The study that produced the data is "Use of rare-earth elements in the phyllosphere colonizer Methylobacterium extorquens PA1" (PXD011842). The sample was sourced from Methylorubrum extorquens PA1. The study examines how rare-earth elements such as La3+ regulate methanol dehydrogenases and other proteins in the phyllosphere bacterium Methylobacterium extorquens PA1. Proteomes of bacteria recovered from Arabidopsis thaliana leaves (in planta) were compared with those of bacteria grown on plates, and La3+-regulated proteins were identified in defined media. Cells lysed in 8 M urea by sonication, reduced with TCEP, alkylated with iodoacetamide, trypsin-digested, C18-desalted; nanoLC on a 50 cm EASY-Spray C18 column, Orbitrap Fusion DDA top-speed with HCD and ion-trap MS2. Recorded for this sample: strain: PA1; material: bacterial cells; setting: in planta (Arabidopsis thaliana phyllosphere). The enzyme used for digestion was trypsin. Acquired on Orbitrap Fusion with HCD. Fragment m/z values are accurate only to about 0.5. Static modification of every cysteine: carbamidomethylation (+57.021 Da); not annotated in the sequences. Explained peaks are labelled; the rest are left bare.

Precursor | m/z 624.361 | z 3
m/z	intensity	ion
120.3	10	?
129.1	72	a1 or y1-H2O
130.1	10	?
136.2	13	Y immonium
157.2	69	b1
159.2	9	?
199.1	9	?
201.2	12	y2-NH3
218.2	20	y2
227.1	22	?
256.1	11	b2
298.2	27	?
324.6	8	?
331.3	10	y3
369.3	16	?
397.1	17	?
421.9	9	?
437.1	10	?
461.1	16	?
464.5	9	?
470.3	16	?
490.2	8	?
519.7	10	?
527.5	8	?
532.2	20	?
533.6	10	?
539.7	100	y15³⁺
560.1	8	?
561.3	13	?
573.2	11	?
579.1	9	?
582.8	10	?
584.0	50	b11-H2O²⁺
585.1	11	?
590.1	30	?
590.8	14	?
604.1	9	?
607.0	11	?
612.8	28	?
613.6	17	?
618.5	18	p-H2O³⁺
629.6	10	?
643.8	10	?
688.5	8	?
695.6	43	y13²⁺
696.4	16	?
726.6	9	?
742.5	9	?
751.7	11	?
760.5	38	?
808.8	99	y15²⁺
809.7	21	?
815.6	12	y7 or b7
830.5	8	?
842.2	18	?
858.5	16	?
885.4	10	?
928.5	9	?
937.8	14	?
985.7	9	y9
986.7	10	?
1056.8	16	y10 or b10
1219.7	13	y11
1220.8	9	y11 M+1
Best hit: (carb)-IVPEAVYAGIKDQIIAK (prob. 90%)
Modified residues: carbamylation on the N-terminus
Explained intensity: 48%
Cleavages seen: 7 of 16
Observed mass: 1870.061 Da
Order not fixed by the main ion series: P3-E4, A5-V6, Y7-A8, G9-I14, A16-K17